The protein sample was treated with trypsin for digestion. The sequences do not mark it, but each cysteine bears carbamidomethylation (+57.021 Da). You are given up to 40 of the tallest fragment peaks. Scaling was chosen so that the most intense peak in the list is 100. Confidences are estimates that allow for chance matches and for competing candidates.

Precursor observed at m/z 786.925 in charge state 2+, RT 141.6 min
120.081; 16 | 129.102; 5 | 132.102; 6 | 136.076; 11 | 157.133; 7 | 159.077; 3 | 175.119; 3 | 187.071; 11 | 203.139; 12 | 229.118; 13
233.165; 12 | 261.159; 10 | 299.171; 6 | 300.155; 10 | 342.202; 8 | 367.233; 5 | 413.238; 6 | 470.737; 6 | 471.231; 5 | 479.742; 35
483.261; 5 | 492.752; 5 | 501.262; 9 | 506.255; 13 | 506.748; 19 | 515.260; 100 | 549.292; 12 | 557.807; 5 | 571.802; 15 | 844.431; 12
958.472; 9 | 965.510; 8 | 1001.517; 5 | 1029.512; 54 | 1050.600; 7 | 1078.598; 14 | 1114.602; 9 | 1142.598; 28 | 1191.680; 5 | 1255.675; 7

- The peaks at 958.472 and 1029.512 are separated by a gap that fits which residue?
  Subtraction gives 71.040, which matches the residue mass of alanine (A) (71.037).

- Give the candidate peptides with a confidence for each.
  AM[Oxidation]RPSATLNAIIDAI [0.99]

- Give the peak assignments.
  b10++	515.260
b10	1029.512
b9++	479.742
b11	1142.598
b10-NH3++	506.748
b11++	571.802
b11-CH4SO	1078.598
b10-H2O++	506.255
int(ID)	229.118
b8	844.431
y2	203.139
int(DA)	187.071
y3-H2O	300.155
a11	1114.602
b9	958.472
int(IID)	342.202
b10-CH4SO	965.510
b12	1255.675
b9-H2O++	470.737
int(LNA)	299.171
y1	132.102
y4-H2O	413.238
b12-CH4SO	1191.680
b9-NH3++	471.231
a10	1001.517
int(SA)	159.077

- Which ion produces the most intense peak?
  For m/z 515.260, the assignment is b10++: the first 10 residues (AMRPSATLNA), charge 2+.